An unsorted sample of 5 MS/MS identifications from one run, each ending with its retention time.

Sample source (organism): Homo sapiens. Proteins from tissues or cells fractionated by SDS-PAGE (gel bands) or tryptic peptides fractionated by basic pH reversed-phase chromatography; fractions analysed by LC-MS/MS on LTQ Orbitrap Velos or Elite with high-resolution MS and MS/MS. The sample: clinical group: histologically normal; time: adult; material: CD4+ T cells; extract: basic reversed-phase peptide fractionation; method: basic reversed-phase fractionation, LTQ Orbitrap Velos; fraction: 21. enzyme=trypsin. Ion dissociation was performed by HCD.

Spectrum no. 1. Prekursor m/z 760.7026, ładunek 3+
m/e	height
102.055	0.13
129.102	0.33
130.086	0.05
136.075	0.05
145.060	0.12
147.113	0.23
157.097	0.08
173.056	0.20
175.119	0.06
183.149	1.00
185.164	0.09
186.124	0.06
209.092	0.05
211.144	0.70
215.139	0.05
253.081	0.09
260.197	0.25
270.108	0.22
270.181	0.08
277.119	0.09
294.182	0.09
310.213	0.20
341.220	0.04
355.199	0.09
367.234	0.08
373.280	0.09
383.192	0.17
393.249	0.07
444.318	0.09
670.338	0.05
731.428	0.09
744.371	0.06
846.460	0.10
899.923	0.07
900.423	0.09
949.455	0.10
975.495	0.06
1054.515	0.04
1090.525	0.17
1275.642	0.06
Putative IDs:
1) (carb)-EPIVGSTDYGKDEDSAEALLK - secure
Ion assignments:
  147.113 y1
  260.197 y2
  373.280 y3
  444.318 y4
  731.428 y7
  846.460 y8
  975.495 y9
  1090.525 y10
  1275.642 y12
  899.923 y17 2+
  949.455 y18 2+
  1054.515 y20 2+
  173.056 b1
  270.108 b2
  383.192 b3
  129.102 y1-H2O
  130.086 y1-NH3
  145.060 a1
  355.199 a3
  270.181 int. IVG
  310.213 int. PIV
  367.234 int. PIVG
  102.055 Imm-E
  136.075 Imm-Y
  900.423 y17 2+ isotope
RT (min): 52.4

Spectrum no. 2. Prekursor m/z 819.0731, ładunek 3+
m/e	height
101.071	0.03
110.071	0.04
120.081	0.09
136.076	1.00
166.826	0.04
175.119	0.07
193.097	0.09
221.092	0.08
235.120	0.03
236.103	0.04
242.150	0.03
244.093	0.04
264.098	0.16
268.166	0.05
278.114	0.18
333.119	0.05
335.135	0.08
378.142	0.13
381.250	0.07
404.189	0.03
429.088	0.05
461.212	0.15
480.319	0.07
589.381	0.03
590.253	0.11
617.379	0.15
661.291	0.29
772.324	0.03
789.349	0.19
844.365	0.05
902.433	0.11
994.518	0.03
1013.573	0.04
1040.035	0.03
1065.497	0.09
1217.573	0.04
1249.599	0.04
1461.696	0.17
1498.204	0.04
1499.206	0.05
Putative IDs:
1) (carb)-GYNPGLLVHPDLAYLQAEGGGDR - secure
Ion assignments:
  175.119 y1
  404.189 y4
  461.212 y5
  590.253 y6
  661.291 y7
  789.349 y8
  902.433 y9
  1065.497 y10
  1461.696 y14
  264.098 b2
  378.142 b3
  994.518 b9
  772.324 y8-NH3
  236.103 a2
  235.120 int. HP
  242.150 int. LQ
  244.093 int. EGG
  268.166 int. PGL
  278.114 int. YN
  381.250 int. PGLL
  480.319 int. PGLLV
  617.379 int. PGLLVH
  101.071 Imm-Q
  110.071 Imm-H
  136.076 Imm-Y
RT (min): 62.1

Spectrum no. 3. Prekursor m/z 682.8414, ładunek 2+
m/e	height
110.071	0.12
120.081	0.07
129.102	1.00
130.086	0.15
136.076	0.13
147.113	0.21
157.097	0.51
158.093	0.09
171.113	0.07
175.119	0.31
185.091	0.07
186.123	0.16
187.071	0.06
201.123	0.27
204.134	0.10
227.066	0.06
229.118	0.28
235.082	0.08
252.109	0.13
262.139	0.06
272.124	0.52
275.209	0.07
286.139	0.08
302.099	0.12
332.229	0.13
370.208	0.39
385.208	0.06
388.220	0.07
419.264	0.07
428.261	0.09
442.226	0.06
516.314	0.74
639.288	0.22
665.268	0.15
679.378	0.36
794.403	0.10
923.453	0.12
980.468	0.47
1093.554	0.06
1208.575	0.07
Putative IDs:
1) (carb)-LDLGEDYPSGKK - secure
Ion assignments:
  147.113 y1
  275.209 y2
  332.229 y3
  419.264 y4
  516.314 y5
  679.378 y6
  794.403 y7
  923.453 y8
  980.468 y9
  1093.554 y10
  1208.575 y11
  157.097 b1
  272.124 b2
  385.208 b3
  442.226 b4
  130.086 y1-NH3
  129.102 a1
  171.113 int. LG
  185.091 int. PS
  186.123 int. GK
  187.071 int. GE
  201.123 int. DL-CO
  229.118 int. DL
  286.139 int. DLG
  302.099 int. GED
  370.208 int. PSGK
  136.076 Imm-Y
RT (min): 31.2

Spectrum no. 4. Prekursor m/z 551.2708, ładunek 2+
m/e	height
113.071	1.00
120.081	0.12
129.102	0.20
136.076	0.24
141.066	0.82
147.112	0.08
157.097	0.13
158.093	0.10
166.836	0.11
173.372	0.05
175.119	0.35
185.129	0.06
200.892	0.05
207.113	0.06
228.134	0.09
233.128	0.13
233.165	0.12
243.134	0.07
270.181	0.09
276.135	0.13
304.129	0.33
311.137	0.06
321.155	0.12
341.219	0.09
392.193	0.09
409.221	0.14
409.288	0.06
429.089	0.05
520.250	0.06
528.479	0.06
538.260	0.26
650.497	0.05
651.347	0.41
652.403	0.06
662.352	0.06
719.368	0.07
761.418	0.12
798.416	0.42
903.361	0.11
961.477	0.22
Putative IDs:
1) (carb)-PYFLEAYR - secure
Ion assignments:
  175.119 y1
  409.221 y3
  538.260 y4
  651.347 y5
  798.416 y6
  961.477 y7
  141.066 b1
  304.129 b2
  158.093 y1-NH3
  321.155 y2-NH3
  392.193 y3-NH3
  520.250 y4-H2O
  113.071 a1
  276.135 a2
  243.134 int. LE
  311.137 int. YF
  120.081 Imm-F
  136.076 Imm-Y
RT (min): 63.9

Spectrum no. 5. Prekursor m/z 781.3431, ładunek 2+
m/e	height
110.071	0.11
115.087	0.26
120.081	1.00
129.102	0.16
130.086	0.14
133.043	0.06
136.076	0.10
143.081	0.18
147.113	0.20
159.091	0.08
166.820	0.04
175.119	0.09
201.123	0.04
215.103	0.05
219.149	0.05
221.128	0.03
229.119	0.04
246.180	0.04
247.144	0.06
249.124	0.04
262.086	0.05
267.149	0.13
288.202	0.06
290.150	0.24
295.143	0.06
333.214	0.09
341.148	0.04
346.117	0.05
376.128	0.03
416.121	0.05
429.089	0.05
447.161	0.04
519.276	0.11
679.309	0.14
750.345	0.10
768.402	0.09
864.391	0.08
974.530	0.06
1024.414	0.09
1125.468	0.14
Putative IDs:
1) (carb)-VFFTC(cam)NAC(cam)GESVK - secure
Ion assignments:
  147.113 y1
  246.180 y2
  333.214 y3
  519.276 y5
  679.309 y6
  750.345 y7
  864.391 y8
  1024.414 y9
  1125.468 y10
  143.081 b1
  290.150 b2
  129.102 y1-H2O
  130.086 y1-NH3
  115.087 a1
  221.128 int. FT-CO
  249.124 int. FT
  262.086 int. TC(cam)
  267.149 int. FF-CO
  295.143 int. FF
  346.117 int. C(cam)NA
  376.128 int. TC(cam)N
  120.081 Imm-F
  133.043 Imm-C(cam)
RT (min): 52.8